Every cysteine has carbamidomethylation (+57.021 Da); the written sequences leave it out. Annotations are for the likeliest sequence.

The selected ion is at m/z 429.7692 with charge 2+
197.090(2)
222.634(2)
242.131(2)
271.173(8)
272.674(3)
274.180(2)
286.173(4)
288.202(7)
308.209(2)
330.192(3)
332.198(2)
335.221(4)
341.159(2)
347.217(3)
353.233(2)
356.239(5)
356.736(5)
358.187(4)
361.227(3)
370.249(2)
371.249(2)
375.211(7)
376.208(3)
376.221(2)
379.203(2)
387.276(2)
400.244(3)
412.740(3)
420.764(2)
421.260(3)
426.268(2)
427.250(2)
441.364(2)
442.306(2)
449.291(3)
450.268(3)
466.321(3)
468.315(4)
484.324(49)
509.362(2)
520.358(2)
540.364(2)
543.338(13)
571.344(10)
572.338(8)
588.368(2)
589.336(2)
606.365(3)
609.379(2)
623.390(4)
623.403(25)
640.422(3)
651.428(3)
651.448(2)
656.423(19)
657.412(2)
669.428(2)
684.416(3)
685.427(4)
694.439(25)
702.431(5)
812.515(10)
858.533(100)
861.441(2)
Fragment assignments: 288.202 [y2 +LR], 387.276 [y3 +V], 484.324 [y4 +P], 640.422 [y5 +R], 356.239 [y6(2+) +A], 375.211 [b3 +FAR], 571.344 [b5 +PV], 286.173 [b5(2+)], 684.416 [b6 +L], 271.173 [y2-NH3], 370.249 [y3-NH3], 623.403 [y5-NH3], 694.439 [y6-NH3], 358.187 [b3-NH3], 347.217 [a3], 543.338 [a5], 656.423 [a6], 420.764 [precursor-H2O(2+)], 421.260 [precursor-NH3(2+)], 858.533 [precursor]
Peptide call: FARPVLR - 0.99
Elemental formula: C40H67N13O8
Calculated monoisotopic mass: 857.5236 Da
Share of listed intensity explained: 70%
Cleavages seen: 6 of 6
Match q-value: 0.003
Precursor neutral mass: 857.524 Da
Stretches of unproven order: none

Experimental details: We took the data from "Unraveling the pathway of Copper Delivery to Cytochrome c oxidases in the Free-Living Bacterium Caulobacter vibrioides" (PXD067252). The biological source of the sample is Caulobacter vibrioides NA1000. Recorded for this sample: strain: NA1000; material: whole cells. Digest: trypsin. Measured on timsTOF Pro.